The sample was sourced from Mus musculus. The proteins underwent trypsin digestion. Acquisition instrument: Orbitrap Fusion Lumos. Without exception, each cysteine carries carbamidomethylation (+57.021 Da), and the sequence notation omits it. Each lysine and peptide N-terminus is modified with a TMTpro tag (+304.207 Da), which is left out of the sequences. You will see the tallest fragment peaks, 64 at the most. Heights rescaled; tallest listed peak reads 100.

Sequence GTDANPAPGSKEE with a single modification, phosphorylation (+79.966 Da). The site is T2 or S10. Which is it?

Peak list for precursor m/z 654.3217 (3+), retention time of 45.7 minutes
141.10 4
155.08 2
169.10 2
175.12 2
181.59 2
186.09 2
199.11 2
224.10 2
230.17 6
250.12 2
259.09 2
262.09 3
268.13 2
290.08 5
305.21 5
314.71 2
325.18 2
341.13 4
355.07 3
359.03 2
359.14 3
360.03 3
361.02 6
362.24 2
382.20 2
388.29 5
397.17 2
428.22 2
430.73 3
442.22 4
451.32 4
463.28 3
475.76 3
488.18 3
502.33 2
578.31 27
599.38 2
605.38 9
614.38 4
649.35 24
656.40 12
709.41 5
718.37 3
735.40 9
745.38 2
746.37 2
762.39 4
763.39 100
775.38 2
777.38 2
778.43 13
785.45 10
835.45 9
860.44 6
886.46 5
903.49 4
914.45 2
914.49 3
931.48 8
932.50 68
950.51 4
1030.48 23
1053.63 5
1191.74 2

S10 fits b3 at 578.31, b4 at 649.35 and b5 at 763.39; the alternative, T2, fails to. The site is S10, that is, GTDANPAPGS(+79.97)KEE.

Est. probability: 0.99
Peak assignments:
141.10	internal PA-CO
155.08	internal PG
169.10	internal PA
186.09	internal AN
259.09	y2-H2O
305.21	whole tag
362.24	b1
463.28	b2
578.31	b3
649.35	b4
709.41	y3
735.40	a5
745.38	b5-H2O
746.37	b5-NH3
763.39	b5
778.43	y4-H3PO4
835.45	y5-H3PO4
860.44	b6
903.49	a7
914.45	b7-NH3
931.48	b7
932.50	y6-H3PO4
1030.48	y6